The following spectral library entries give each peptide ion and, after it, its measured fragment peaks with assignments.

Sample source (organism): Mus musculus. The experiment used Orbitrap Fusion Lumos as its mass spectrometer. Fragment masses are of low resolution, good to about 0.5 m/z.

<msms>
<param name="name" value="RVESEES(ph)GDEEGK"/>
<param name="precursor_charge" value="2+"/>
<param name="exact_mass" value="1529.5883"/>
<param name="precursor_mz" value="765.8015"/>
<m_z>716.99 971.43 204.14 129.12 315.23 1100.49 1201.51 601.29 972.45 147.11 1229.51 186.12 130.10 444.24 486.18 385.25 333.19 708.04 954.39 1072.47 462.27 988.46 799.37 201.21 1101.46 989.47 856.43 730.36 1202.54 1286.50 1204.55 472.29 618.35 1230.55 573.33 602.47 229.12 175.13 187.10 725.81 702.36 353.12 1304.55 859.39 953.43 211.15 360.20 316.16 634.26 414.86 667.34 1073.46 477.48 217.10 899.38 169.08 205.09 256.23 1117.47 357.24 703.36 1287.53 614.33 550.46</m_z>
<i>999 884 854 508 372 323 297 296 294 275 251 247 240 219 211 205 199 194 167 163 159 154 153 148 147 146 146 134 120 117 110 109 109 109 106 104 101 99 98 97 94 91 86 85 77 75 75 75 72 72 71 71 70 69 68 68 67 66 66 66 64 64 63 63</i>
<ion>"prec-H3PO4^2" "b9-H3PO4" "y2" "a1 or y1-H2O" "y3-H2O" "b10-H3PO4" "" "b5" "b9-H3PO4 13C" "y1" "b11-H3PO4" "y2-H2O" "" "a4 or y4-H2O" "b9-H3PO4^2" "b3" "y3" "" "b8" "" "y4" "" "b7-H3PO4" "" "b10-H3PO4 13C" "" "b8-H3PO4" "b6" "" "b12-H3PO4" "" "b4" "" "b11-H3PO4 13C" "a5" "b5 13C" "" "" "" "" "a6" "" "" "" "" "" "" "" "y6" "" "" "" "" "" "" "" "" "b2" "" "a3" "" "b12-H3PO4 13C" "" ""</ion>
</msms>
Match probability: 90%